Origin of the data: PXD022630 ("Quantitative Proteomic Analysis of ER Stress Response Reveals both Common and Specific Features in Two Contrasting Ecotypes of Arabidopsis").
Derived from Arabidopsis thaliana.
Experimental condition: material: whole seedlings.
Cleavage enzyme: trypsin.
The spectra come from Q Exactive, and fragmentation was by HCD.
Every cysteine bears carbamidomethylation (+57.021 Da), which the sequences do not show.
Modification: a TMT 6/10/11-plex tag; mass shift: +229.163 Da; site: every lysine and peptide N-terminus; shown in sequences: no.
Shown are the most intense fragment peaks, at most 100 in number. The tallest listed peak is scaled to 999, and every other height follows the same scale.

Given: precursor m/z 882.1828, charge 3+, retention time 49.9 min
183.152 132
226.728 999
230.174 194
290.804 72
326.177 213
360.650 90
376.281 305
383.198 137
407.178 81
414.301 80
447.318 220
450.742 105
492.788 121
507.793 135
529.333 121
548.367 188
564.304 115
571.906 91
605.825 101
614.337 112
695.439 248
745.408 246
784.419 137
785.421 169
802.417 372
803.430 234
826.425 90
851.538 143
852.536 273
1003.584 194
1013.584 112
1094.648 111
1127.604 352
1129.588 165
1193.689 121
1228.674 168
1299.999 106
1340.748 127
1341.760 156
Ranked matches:
1. AIDESGPIDVLIVNQGVFTAK: 99%
Formula: C114[13C]8H200N26[15N]2O36
Mass error: +14.2 ppm
Share of listed intensity explained: 45%
Measured neutral mass: 2643.527 Da
Stretches of unproven order: A1-I2, E4-S5, P7-D9, V10-Q15, G16-V17
Fragment ions: 230.174 cleaved tag | 326.177 internal PID | 376.281 y1 | 383.198 internal GPID | 414.301 b2 | 447.318 y2 | 529.333 b3 | 548.367 y3 | 695.439 y4 | 745.408 b5 | 784.419 b6-H2O | 802.417 b6 | 803.430 b6 iso1 | 851.538 y6 | 1127.604 b9